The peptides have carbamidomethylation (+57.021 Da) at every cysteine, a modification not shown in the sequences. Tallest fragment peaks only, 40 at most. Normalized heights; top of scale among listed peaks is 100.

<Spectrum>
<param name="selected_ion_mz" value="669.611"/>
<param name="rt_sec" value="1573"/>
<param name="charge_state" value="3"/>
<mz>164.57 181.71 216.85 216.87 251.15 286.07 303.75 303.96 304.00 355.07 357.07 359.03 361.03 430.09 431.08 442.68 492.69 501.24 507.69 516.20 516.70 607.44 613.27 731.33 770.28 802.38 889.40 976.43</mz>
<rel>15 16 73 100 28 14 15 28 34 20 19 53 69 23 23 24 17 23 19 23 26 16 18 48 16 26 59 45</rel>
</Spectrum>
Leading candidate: IHEEM[Oxidation]NNM[Oxidation]SSATEYYR - strong
Chemical formula: C82H123N23O32S2
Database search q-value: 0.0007
Organism: Danio rerio
Observed mass: 2005.811 Da
Identified fragments:
889.40: y(7)
731.33: y(5)
976.43: y(8)
251.15: b(2)
802.38: y(6)
516.70: b(8)²⁺+i
442.68: b(7)²⁺
501.24: y(3)
516.20: b(8)²⁺
507.69: b(8)-NH3²⁺

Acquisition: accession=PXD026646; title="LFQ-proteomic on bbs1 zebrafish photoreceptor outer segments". Sample source (organism): Danio rerio. Sample conditions: material: photoreceptor outer segments (retina); genotype: wild type sibling; time: adult, 5 months; extract: sucrose gradient enriched outer segments. The protease used was trypsin. Run on Q Exactive HF, fragmented with HCD.